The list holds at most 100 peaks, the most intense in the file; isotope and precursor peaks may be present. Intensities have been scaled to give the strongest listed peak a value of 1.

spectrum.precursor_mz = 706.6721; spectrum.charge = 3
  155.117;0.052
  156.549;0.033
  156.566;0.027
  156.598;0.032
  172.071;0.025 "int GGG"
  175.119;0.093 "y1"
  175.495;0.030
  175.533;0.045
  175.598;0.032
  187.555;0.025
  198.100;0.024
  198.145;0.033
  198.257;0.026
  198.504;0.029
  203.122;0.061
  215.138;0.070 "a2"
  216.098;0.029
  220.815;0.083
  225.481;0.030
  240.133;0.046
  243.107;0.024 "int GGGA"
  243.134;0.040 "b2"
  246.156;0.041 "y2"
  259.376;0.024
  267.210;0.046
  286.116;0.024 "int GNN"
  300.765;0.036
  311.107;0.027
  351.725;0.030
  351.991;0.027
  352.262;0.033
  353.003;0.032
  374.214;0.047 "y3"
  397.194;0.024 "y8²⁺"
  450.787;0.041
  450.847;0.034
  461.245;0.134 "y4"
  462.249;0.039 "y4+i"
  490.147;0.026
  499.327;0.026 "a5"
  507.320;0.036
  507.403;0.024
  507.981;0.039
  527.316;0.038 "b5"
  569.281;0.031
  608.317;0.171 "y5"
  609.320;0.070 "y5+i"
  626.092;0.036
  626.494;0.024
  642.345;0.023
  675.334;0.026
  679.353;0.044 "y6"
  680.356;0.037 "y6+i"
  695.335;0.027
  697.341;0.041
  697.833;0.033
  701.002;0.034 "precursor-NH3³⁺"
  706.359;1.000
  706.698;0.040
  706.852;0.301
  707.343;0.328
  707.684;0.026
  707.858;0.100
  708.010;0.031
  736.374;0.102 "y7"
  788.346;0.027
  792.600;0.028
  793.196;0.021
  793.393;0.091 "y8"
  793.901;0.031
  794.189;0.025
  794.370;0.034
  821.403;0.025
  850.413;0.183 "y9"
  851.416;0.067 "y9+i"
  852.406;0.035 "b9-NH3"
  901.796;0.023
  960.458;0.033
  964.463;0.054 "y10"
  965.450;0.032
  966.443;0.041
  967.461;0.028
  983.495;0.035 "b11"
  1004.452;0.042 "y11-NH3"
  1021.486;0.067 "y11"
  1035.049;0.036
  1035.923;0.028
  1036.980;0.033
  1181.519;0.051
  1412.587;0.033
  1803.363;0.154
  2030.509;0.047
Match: IEKGVGGNNGGNGNGGGAFSQAR - 99%
Elemental formula: C85H136N32O32; Precursor mass error: -2.5 ppm; Bonds covered: 14 of 22; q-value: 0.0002; Organism: Homo sapiens; Precursor neutral mass: 2116.994 Da

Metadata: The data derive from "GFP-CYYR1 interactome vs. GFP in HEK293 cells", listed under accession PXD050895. The origin of the sample is Homo sapiens. Experimental condition: strain: HEK293; material: cell lysate; extract: GFP-Trap affinity pull-down. The digesting enzyme was trypsin. Acquisition: HCD on Q Exactive HF-X.